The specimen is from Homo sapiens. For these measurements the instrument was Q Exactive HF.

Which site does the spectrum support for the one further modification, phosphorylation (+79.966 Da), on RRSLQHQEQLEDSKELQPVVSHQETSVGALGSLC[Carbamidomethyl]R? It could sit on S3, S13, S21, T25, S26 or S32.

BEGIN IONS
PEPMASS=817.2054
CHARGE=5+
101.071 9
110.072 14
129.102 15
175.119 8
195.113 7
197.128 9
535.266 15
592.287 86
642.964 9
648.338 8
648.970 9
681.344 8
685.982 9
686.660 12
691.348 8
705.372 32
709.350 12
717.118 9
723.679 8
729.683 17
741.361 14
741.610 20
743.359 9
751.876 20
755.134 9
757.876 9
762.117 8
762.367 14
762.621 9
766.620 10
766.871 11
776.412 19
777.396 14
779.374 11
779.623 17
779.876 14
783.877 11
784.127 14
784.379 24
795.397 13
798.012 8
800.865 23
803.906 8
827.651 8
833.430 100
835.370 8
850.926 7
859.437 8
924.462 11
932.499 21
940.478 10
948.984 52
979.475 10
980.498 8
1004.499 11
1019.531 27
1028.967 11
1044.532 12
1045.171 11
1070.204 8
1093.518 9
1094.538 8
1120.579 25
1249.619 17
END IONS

The site that agrees with b11++ at 743.359 and b12++ at 800.865 is S3 and not S13. It is S3, and not S21, that fits b16+++ at 686.660, b12++ at 800.865 and y18++ at 948.984. For b12++ at 800.865, y18++ at 948.984 and y11 at 1120.579, S3 gives a match and placement on T25 gives none. So it is S3: RRS[Phospho]LQHQEQLEDSKELQPVVSHQETSVGALGSLC[Carbamidomethyl]R.

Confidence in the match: secure
Peak assignments: Q immonium at 101.071; H immonium at 110.072; y1 at 175.119; internal PV at 197.128; y4 at 535.266; y5 at 592.287; internal PVVSHQ at 648.338; b15+++ at 648.970; b16+++ at 686.660; y6 at 705.372; b11++ at 743.359; b12-H3PO4++ at 751.876; y14++ at 757.876; y7 at 776.412; b13-H3PO4++ at 795.397; b12++ at 800.865; y8 at 833.430; b13-H2O++ at 835.370; y16++ at 850.926; b14-H3PO4++ at 859.437; y9 at 932.499; y18-NH3++ at 940.478; y18++ at 948.984; b16-H3PO4++ at 980.498; y19-NH3++ at 1004.499; y10 at 1019.531; b17-H3PO4++ at 1044.532; b17++ at 1093.518; y11 at 1120.579; y12 at 1249.619